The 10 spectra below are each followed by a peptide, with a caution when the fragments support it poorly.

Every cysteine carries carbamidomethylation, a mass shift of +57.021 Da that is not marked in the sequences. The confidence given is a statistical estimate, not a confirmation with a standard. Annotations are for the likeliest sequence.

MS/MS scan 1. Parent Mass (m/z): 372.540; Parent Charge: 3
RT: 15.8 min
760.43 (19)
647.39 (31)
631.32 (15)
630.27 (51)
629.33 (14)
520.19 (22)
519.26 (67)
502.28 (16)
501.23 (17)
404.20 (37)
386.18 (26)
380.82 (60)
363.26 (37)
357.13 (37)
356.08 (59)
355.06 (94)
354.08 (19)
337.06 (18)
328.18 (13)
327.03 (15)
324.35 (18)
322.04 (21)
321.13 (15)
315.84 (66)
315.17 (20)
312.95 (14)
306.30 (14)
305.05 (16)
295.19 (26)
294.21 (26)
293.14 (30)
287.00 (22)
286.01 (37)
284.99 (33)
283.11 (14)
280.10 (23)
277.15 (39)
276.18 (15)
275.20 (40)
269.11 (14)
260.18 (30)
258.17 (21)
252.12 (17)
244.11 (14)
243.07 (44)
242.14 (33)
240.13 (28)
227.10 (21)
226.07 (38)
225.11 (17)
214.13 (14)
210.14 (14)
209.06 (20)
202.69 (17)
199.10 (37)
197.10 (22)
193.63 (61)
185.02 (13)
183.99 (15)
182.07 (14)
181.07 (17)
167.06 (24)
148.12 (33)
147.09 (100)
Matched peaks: 147.09 -> y1 +K; 275.20 -> y2 +K; 404.20 -> y3 +E; 519.26 -> y4 +N[Deamidated]; 260.18 -> y4²⁺; 647.39 -> y5 +Q; 324.35 -> y5²⁺; 760.43 -> y6 +L; 380.82 -> y6²⁺; 243.07 -> b2 +NQ; 258.17 -> y2-NH3; 386.18 -> y3-H2O; 225.11 -> b2-H2O; 226.07 -> b4-H2O²⁺ or b2-NH3; 501.23 -> y8²⁺ or y4-H2O; 520.19 -> y4+i
What it could be:
#1 NQILQN[Deamidated]EKK (very high)

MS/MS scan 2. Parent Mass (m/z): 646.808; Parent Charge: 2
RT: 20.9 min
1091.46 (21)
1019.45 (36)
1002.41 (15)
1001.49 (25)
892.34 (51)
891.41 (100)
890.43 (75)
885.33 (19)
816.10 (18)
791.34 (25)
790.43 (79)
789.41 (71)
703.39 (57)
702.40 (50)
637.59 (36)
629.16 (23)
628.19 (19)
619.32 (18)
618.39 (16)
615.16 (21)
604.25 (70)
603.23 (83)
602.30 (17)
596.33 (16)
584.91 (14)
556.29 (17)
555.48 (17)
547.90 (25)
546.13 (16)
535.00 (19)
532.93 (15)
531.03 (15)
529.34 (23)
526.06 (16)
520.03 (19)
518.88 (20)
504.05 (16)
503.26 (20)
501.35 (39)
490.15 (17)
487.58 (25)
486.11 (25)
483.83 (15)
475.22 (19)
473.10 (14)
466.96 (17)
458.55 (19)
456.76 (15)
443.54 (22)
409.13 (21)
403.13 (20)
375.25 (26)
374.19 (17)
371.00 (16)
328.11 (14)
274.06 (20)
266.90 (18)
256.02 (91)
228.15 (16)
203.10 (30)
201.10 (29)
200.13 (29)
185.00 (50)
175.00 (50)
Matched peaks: 374.19 -> y3 +AQR; 603.23 -> y5 +TQ; 702.40 -> y6 +V; 789.41 -> y7 +S; 890.43 -> y8 +T; 1019.45 -> y9 +Q[Deamidated]; 203.10 -> b2 +DS; 274.06 -> b3 +A; 403.13 -> b4 +Q[Deamidated]; 1001.49 -> y9-H2O; 185.00 -> b2-H2O; 256.02 -> b3-H2O; 486.11 -> b5-H2O; 175.00 -> a2 or y1; 637.59 -> precursor-H2O²⁺
What it could be:
#1 DSAQ[Deamidated]TSVTQAQR (high)

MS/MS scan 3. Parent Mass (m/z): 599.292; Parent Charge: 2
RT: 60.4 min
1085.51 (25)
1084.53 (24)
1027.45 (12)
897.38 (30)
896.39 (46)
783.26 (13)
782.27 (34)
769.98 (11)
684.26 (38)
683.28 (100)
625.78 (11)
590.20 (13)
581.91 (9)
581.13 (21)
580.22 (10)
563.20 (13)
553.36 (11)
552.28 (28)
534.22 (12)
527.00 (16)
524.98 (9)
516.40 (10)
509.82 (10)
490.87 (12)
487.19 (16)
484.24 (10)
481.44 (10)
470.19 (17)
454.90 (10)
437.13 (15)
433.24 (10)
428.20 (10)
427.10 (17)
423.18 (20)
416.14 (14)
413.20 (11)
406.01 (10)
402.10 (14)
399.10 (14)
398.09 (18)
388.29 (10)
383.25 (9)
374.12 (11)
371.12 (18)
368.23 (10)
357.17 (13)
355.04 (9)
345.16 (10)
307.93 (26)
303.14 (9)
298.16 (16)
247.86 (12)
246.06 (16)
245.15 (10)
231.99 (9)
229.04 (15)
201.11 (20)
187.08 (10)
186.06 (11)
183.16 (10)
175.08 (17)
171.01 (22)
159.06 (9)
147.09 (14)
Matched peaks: 175.08 -> y1 +R; 423.18 -> y3 +FT; 552.28 -> y4 +E; 683.28 -> y5 +M; 782.27 -> y6 +V; 896.39 -> y7 +N; 1027.45 -> y8 +M; 1084.53 -> y9 +G; 171.01 -> b2 +LG; 416.14 -> b4 +MN; 398.09 -> b4-H2O; 590.20 -> precursor-H2O²⁺; 553.36 -> y4+i; 684.26 -> y5+i; 783.26 -> y6+i; 897.38 -> y7+i
What it could be:
#1 LGMNVMEFTR (very high)

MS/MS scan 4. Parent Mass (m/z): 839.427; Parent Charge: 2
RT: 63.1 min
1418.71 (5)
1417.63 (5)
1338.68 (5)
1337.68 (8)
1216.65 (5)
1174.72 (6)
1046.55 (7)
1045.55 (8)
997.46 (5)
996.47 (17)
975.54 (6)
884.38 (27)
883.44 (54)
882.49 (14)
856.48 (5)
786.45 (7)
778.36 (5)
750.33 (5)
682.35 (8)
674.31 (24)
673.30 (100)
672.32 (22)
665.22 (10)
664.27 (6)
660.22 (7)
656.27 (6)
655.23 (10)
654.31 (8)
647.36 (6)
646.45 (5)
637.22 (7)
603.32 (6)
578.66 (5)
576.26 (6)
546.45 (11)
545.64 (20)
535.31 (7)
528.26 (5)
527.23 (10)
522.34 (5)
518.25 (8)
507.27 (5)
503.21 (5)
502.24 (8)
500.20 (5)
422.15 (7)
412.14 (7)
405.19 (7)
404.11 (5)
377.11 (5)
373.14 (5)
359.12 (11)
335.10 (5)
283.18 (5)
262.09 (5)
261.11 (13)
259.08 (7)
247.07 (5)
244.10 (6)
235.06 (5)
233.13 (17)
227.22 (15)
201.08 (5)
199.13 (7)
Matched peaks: 262.09 -> y2 +DK; 576.26 -> y5 +GQQ[Deamidated]; 673.30 -> y6 +P; 786.45 -> y7 +I; 883.44 -> y8 +P; 996.47 -> y9 +I; 1216.65 -> y11 +GY; 1417.63 -> y13 +SN; 261.11 -> b2 +FL; 682.35 -> b6; 373.14 -> y3-H2O; 655.23 -> y6-H2O; 664.27 -> b6-H2O; 665.22 -> b6-NH3; 778.36 -> b7-NH3; 233.13 -> a2; 654.31 -> a6; 674.31 -> y6+i; 884.38 -> y8+i; 997.46 -> y9+i; 1418.71 -> y13+i
What it could be:
#1 FLSNGYIPIPGQQ[Deamidated]DK (low)
#2 FLSNGYIPIPGQ[Deamidated]QDK (very low)

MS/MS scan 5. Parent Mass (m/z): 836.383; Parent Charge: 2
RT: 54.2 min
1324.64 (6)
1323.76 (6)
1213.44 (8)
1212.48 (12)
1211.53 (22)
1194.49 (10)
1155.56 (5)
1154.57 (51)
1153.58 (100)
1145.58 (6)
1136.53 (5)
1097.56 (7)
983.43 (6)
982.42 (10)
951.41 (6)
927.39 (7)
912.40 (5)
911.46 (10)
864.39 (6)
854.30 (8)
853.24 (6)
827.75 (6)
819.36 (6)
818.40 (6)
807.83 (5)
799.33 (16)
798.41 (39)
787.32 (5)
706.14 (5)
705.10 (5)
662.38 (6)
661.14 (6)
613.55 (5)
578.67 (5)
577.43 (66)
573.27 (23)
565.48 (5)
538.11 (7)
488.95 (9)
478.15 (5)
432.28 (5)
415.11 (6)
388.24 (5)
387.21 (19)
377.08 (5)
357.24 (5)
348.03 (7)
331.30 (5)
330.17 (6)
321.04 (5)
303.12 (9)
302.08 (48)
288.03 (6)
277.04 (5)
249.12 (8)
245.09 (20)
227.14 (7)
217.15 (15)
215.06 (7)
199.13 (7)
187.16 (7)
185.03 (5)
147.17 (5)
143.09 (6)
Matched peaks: 377.08 -> y3 +SN[Deamidated]R; 577.43 -> y5 +SL; 854.30 -> y7 +NY; 1097.56 -> y9 +NE; 1211.53 -> y10 +N; 1324.64 -> y11 +L; 277.04 -> b2 +EF; 348.03 -> b3 +A; 818.40 -> b7; 1194.49 -> y10-NH3; 330.17 -> b3-H2O; 249.12 -> a2; 1212.48 -> y10+i
What it could be:
#1 EFALNNENYSLSN[Deamidated]R (high)

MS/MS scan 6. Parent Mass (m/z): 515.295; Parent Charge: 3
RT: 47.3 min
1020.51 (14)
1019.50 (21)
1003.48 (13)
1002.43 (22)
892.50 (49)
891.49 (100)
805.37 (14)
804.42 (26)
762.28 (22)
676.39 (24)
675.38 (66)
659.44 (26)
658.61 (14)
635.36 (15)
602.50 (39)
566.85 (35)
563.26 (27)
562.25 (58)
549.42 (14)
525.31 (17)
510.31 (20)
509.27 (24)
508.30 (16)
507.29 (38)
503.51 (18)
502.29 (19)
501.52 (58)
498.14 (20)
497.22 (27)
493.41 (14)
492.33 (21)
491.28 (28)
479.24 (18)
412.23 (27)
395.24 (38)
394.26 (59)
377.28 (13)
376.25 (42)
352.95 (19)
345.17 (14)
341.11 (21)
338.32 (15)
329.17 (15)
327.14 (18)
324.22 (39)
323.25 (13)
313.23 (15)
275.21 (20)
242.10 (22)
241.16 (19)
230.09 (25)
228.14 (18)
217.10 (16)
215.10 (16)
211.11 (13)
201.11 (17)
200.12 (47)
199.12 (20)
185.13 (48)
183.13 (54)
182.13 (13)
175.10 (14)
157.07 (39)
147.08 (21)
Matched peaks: 147.08 -> y1 +K; 275.21 -> y2 +K; 376.25 -> y3 +T; 491.28 -> y4 +D; 562.25 -> y5 +A; 675.38 -> y6 +L; 338.32 -> y6²⁺; 804.42 -> y7 +Q[Deamidated]; 891.49 -> y8 +S; 1019.50 -> y9 +Q; 566.85 -> y10²⁺ +L; 602.50 -> y11²⁺ +A; 228.14 -> b2 +QV; 341.11 -> b3 +L; 412.23 -> b4 +A; 525.31 -> b5 +L; 211.11 -> b2-NH3; 394.26 -> b4-H2O; 507.29 -> b5-H2O; 200.12 -> a2; 313.23 -> a3; 635.36 -> b12²⁺ or b6-H2O; 509.27 -> precursor-H2O³⁺; 377.28 -> y3+i; 563.26 -> y5+i; 676.39 -> y6+i; 805.37 -> y7+i; 892.50 -> y8+i; 1020.51 -> y9+i
What it could be:
#1 QVLALQSQ[Deamidated]LADTKK (high)

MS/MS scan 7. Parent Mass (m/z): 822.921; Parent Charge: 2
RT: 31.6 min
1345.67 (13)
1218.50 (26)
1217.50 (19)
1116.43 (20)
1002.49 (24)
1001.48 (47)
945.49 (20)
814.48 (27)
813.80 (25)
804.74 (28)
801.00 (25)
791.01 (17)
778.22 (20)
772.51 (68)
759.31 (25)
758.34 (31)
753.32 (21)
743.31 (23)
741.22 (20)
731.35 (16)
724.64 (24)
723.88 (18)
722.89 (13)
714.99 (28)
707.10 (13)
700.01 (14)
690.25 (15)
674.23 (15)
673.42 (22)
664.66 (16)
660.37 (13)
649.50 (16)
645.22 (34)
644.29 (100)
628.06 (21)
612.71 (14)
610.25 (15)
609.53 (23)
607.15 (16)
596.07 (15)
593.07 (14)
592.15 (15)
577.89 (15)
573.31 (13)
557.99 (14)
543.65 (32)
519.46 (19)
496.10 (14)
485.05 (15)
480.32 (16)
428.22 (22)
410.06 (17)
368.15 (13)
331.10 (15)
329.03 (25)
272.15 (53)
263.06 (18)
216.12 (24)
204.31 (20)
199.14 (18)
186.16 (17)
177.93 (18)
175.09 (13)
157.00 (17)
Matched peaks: 175.09 -> y1 +R; 743.31 -> y6; 1001.48 -> y9 +GSN; 1116.43 -> y10 +N[Deamidated]; 609.53 -> y11²⁺ +T; 1345.67 -> y12 +Q; 673.42 -> y12²⁺; 723.88 -> y13²⁺ +T; 772.51 -> y14²⁺ +P; 199.14 -> b2 +TP; 428.22 -> b4 +TQ; 157.00 -> y1-H2O; 272.15 -> y2 or a3; 644.29 -> b6 or y5; 1217.50 -> y11 or a12; 813.80 -> precursor-H2O²⁺; 1002.49 -> y9+i
What it could be:
#1 TPTQTN[Deamidated]GSNVPFKPR (low)
#2 TPTQTNGSN[Deamidated]VPFKPR (low)

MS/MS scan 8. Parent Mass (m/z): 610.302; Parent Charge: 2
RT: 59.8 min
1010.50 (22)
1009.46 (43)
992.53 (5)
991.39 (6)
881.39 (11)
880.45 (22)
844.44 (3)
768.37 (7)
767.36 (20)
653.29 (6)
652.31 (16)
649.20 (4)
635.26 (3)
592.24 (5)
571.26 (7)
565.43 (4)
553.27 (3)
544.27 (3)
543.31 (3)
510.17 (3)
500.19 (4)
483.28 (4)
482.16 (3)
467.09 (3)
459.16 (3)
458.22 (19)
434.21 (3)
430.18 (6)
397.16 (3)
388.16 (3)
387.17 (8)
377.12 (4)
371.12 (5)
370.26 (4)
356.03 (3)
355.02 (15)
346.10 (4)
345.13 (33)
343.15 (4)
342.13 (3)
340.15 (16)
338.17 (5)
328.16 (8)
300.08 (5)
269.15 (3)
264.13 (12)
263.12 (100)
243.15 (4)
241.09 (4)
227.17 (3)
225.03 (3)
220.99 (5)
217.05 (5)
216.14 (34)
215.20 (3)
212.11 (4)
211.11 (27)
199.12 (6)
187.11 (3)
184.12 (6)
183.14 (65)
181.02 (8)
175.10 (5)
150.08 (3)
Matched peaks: 263.12 -> y2 +PF; 377.12 -> y3 +N; 434.21 -> y4 +G; 649.20 -> y6 +SQ; 216.14 -> b2 +SQ; 345.13 -> b3 +E; 458.22 -> b4 +I; 571.26 -> b5 +L; 544.27 -> y5-H2O; 199.12 -> b2-NH3; 328.16 -> b3-NH3; 553.27 -> b5-H2O; 430.18 -> a4; 543.31 -> a5; 459.16 -> b4+i
What it could be:
#1 SQEILSQGNPF (very high)

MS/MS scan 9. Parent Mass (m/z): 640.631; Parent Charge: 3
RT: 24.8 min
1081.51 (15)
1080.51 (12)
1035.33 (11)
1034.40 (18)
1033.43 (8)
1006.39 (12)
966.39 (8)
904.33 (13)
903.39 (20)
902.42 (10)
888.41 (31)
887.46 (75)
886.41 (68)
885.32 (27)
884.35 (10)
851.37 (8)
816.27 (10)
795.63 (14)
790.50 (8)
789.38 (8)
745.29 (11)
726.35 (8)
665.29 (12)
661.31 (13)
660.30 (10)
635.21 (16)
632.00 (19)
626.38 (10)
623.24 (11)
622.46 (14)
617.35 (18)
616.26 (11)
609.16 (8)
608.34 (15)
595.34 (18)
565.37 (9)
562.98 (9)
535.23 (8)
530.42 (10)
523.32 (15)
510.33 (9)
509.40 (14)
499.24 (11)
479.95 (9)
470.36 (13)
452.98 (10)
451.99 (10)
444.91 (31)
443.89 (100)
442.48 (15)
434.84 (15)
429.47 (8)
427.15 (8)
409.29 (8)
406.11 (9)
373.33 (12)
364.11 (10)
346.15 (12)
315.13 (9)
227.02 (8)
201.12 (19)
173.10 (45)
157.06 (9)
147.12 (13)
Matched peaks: 147.12 -> y1 +K; 346.15 -> y3 +AQ; 660.30 -> y6 +NTV; 789.38 -> y7 +E; 886.41 -> y8 +P; 443.89 -> y8²⁺; 509.40 -> y9²⁺ +M; 201.12 -> b3²⁺ +ERN[Deamidated]; 617.35 -> b5 +TD; 745.29 -> b6 +Q; 373.33 -> b6²⁺; 816.27 -> b7 +A; 903.39 -> b8 +S; 1034.40 -> b9 +M; 887.46 -> b16²⁺; 885.32 -> b8-H2O; 904.33 -> b8+i; 1035.33 -> b9+i
What it could be:
#1 ERN[Deamidated]TDQASMPENTVAQK (low)
#2 ERNTDQ[Deamidated]ASMPENTVAQK (very low)

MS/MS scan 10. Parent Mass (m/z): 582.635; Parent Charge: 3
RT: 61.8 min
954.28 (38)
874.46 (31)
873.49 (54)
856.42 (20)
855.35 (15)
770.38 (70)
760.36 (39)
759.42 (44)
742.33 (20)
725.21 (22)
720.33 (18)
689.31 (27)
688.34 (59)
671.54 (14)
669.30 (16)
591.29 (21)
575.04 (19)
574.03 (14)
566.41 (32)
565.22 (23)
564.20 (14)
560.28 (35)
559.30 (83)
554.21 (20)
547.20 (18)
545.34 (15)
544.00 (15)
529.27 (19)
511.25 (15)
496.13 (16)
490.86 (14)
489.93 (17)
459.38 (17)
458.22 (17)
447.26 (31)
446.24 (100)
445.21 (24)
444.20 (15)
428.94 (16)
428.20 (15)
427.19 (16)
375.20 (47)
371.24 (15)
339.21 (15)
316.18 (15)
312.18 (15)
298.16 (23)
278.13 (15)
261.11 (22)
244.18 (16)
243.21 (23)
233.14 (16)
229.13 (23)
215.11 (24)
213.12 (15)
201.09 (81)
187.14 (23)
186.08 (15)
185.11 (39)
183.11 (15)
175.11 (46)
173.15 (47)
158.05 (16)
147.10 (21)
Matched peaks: 175.11 -> y1 +R; 375.20 -> y3 +AE; 446.24 -> y4 +A; 559.30 -> y5 +L; 688.34 -> y6 +E; 759.42 -> y7 +A; 316.18 -> b3 +TTL; 445.21 -> b4 +Q[Deamidated]; 158.05 -> y1-NH3; 185.11 -> b2-H2O; 298.16 -> b3-H2O; 427.19 -> b4-H2O; 742.33 -> b7-H2O or y7-NH3; 856.42 -> y8-NH3 or b8-NH3; 873.49 -> b8 or y8; 447.26 -> y4+i; 560.28 -> y5+i; 689.31 -> y6+i
What it could be:
#1 TTLQ[Deamidated]VDTLNAELAAER (high)

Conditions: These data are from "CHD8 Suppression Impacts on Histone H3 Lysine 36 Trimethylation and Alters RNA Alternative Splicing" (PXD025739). Taxon: Homo sapiens. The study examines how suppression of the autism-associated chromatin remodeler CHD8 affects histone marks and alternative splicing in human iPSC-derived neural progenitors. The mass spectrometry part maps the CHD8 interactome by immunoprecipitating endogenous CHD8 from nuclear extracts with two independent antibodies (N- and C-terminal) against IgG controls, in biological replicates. Recorded for this sample: strain: iPSC-derived neural progenitor line GM8330-8; material: nuclear fraction; treatment: CHD8 immunoprecipitation (antibody NB100-60417, N-terminal); extract: co-immunoprecipitate, in-gel trypsin digest. Protein digestion was performed with trypsin. Instrument: Orbitrap Fusion (fragmentation by HCD). Expect fragment mass errors of up to 0.5 m/z.